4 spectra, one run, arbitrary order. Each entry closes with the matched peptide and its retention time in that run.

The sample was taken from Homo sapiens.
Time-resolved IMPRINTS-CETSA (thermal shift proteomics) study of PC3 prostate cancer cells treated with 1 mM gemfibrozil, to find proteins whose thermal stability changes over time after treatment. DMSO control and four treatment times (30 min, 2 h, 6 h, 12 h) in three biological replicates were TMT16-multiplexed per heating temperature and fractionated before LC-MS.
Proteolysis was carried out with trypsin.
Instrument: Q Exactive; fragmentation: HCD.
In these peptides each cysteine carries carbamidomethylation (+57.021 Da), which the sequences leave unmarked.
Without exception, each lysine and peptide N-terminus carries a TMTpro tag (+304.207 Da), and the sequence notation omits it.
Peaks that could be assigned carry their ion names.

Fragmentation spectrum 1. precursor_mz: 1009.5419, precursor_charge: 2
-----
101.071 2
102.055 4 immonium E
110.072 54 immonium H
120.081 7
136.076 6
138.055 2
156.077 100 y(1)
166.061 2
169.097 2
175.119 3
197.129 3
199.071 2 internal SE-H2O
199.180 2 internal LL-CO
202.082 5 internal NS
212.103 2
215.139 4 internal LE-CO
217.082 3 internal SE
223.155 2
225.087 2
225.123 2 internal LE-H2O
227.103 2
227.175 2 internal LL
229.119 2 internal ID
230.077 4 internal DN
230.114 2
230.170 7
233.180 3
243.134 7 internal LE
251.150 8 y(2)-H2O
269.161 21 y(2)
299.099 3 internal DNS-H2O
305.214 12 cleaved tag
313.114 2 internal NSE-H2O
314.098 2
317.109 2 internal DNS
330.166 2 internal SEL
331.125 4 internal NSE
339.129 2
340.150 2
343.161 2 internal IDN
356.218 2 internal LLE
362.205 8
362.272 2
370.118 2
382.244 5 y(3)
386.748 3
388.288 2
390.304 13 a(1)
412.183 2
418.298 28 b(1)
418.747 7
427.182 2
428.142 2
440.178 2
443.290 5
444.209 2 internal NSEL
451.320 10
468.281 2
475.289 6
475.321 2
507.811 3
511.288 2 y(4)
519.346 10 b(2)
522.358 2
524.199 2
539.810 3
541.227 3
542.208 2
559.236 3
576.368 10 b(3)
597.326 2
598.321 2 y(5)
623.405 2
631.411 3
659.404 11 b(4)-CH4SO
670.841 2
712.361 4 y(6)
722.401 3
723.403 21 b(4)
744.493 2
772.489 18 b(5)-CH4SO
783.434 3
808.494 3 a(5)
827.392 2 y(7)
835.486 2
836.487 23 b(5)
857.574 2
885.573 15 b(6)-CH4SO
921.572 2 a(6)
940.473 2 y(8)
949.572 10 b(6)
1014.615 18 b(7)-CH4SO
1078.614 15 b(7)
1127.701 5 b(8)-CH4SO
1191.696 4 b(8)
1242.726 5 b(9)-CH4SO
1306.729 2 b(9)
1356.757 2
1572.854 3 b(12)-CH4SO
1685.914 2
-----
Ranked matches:
1. ITGM[Oxidation]LLEIDNSELLH: almost certain, 99%
Recorded at 68.6 min

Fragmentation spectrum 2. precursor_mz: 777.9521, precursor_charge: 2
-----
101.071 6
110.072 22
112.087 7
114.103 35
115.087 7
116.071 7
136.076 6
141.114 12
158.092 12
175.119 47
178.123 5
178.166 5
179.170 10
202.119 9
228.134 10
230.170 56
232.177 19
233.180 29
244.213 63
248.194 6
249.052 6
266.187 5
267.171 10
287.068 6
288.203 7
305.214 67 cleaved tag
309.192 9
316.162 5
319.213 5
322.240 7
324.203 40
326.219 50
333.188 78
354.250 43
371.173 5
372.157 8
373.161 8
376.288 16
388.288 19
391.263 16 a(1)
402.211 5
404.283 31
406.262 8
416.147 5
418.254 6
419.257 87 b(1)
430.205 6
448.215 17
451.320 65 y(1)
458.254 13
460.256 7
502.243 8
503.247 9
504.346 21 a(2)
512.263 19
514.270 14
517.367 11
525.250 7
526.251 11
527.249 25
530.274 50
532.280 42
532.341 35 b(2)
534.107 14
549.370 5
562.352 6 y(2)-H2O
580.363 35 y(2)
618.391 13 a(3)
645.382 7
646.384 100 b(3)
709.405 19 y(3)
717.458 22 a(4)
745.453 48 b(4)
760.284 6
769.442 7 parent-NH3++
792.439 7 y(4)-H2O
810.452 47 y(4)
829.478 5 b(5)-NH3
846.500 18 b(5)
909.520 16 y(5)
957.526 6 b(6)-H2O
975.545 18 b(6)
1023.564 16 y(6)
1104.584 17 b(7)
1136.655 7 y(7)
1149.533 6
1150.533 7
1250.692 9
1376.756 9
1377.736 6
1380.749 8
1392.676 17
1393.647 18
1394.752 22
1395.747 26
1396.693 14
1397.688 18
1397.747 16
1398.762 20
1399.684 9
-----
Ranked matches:
1. NLNVTEEK: almost certain, 99%
Recorded at 40.6 min

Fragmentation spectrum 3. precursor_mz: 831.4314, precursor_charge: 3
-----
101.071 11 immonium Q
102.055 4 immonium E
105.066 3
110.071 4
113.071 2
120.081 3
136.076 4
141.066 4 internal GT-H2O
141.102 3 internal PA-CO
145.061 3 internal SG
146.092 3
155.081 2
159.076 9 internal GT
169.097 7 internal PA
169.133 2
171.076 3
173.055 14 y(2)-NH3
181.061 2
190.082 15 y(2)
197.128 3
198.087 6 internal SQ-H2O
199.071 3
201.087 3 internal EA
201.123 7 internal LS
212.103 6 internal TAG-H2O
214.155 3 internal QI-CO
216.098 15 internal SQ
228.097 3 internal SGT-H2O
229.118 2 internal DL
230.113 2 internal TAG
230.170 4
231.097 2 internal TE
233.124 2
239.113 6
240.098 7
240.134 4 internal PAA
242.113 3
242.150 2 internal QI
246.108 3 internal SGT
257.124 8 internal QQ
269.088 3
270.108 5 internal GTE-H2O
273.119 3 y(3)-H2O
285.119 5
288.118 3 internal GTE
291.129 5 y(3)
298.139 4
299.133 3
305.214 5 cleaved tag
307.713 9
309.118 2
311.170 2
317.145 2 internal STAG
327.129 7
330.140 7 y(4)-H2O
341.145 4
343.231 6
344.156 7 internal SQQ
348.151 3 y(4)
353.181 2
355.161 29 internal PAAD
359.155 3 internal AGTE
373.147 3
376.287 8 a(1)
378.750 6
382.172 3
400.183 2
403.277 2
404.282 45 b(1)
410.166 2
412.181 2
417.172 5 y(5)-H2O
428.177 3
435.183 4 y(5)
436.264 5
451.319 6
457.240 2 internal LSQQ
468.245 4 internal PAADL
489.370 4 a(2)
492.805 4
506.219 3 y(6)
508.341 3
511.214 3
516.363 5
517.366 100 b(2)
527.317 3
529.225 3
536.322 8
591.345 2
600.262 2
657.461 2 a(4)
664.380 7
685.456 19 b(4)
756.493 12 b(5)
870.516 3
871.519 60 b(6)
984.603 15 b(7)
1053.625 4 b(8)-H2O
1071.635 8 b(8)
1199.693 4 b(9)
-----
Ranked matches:
1. VIPAADLSQQISTAGTEASGTGN: almost certain, 99%
Recorded at 65.4 min

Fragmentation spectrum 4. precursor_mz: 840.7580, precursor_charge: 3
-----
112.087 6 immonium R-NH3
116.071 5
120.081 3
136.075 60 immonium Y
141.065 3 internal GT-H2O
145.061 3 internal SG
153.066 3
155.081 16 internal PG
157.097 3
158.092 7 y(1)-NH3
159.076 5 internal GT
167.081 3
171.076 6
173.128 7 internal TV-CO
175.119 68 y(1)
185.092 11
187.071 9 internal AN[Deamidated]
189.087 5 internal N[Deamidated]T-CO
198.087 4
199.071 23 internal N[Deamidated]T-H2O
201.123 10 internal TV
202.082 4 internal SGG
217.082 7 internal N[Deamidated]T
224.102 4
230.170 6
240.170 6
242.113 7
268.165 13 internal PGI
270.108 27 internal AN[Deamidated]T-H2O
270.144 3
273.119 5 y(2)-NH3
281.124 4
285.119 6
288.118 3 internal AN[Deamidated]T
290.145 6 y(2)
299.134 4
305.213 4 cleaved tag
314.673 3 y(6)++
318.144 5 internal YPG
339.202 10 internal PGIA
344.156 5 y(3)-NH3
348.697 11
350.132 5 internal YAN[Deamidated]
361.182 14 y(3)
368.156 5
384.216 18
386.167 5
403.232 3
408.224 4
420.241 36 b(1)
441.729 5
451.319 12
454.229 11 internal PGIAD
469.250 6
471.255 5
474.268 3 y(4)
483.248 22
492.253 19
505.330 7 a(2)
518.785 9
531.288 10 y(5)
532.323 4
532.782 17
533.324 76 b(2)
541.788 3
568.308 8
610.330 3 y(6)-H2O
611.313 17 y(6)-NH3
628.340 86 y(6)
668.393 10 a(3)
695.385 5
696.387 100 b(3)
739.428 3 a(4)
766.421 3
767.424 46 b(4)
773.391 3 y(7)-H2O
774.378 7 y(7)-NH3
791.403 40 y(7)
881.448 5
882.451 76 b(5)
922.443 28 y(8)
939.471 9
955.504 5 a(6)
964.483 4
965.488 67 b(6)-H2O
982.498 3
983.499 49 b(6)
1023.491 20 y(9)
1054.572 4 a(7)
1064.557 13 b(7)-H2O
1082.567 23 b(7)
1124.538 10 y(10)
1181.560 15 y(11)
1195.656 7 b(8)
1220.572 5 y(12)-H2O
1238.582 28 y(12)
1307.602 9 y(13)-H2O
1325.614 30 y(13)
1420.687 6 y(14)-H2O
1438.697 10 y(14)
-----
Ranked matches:
1. DLYAN[Deamidated]TVLSGGTTMYPGIADR: almost certain, 99%
Recorded at 66.0 min